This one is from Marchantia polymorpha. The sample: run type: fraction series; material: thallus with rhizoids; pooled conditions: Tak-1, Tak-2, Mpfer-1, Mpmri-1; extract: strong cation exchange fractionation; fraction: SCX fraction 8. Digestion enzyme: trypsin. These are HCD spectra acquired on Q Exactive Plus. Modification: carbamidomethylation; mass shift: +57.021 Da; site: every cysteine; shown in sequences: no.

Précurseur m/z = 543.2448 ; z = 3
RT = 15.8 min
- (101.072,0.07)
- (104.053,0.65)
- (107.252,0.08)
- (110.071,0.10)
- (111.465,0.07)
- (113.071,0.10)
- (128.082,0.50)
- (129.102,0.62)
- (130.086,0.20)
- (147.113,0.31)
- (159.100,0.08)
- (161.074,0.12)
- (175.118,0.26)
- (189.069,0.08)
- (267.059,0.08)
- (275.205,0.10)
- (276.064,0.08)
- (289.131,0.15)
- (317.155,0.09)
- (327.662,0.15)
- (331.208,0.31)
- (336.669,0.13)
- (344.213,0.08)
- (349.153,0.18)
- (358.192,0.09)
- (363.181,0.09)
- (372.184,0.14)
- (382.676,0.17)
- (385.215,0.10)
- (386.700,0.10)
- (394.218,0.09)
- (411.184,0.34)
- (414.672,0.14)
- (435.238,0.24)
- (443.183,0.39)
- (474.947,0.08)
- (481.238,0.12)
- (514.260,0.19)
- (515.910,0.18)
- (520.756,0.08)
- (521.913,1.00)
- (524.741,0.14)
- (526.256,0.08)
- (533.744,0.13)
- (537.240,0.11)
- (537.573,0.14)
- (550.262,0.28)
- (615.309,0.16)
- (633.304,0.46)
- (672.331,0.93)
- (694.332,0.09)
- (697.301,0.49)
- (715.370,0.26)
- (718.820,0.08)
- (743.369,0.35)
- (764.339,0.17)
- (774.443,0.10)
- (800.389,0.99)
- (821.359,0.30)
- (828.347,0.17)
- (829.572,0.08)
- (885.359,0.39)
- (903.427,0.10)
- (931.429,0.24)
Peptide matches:
#1 LRDETGAGMM[+15.9949]DCKK	0.99
Formula: C63H110N20O24S3
Intensity explained: 77%
Cleavages seen: 11 of 13
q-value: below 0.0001
Protein: Elongation factor Ts, mitochondrial (EFTS, A0A176WAV9)
Protein positions: 996-1009
Species: Marchantia polymorpha
Precursor neutral mass: 1626.713 Da
Fragment matches: 147.113 = y1, 275.205 = y2, 435.238 = y3, 550.262 = y4, 697.301 = y5, 349.153 = y5^2+, 828.347 = y6, 414.672 = y6^2+, 885.359 = y7, 443.183 = y7^2+, 385.215 = b3, 514.260 = b4, 615.309 = b5, 672.331 = b6, 336.669 = b6^2+, 743.369 = b7, 372.184 = b7^2+, 800.389 = b8, 931.429 = b9, 129.102 = y1-H2O, 130.086 = y1-NH3, 633.304 = y5-CH4SO, 317.155 = y5-CH4SO^2+, 764.339 = y6-CH4SO, 382.676 = y6-CH4SO^2+, 821.359 = y7-CH4SO, 411.184 = y7-CH4SO^2+, 327.662 = b6-H2O^2+, 363.181 = b7-H2O^2+, 715.370 = a7, 521.913 = precursor-CH4SO^3+, 537.240 = precursor-H2O^3+, 537.573 = precursor-NH3^3+, 161.074 = int(GM-CO), 189.069 = int(GM), 276.064 = int(DC), 289.131 = int(CK), 104.053 = Imm-M